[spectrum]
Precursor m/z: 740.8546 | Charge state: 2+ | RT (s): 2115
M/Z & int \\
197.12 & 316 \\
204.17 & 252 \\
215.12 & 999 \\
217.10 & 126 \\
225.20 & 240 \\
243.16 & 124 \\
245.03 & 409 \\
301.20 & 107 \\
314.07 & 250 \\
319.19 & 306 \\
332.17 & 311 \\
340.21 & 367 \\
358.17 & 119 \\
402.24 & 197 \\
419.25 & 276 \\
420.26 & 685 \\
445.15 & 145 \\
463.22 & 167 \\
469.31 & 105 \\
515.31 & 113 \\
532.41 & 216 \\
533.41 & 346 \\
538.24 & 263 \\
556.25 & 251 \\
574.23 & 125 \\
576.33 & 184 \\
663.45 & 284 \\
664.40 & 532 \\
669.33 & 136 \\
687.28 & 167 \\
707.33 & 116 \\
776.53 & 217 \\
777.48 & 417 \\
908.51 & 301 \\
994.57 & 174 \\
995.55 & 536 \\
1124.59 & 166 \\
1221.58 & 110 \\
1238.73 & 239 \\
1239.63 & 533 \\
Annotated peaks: 204.17 is y2 | 419.25 is y4 | 532.41 is y5 | 663.45 is y6 | 332.17 is y6(2+) | 776.53 is y7 | 994.57 is y9 | 1238.73 is y11 | 243.16 is b2 | 358.17 is b3 | 574.23 is b5 | 301.20 is y3-NH3 | 402.24 is y4-NH3 | 515.31 is y5-NH3 | 1221.58 is y11-NH3 | 225.20 is b2-H2O | 340.21 is b3-H2O | 469.31 is b4-H2O | 556.25 is b5-H2O | 687.28 is b6-H2O | 215.12 is a2
Peptide call: EIDESMLMITNGK, almost certain
Formula: C61H105N15O23S2
Precursor error: -0.2 ppm
Explained intensity: 46%
Observed mass: 1479.695 Da

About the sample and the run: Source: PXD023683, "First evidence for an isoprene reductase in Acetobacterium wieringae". Sample conditions: organism: enrichment culture (Acetobacterium wieringae and Comamonas sp.); material: cells; medium: H2/bicarbonate minimal medium; treatment: isoprene; time: 10 days. The digesting enzyme was trypsin. Instrument used: Orbitrap Fusion Lumos. Fragmentation used: HCD. Fragment m/z values are accurate only to about 0.5.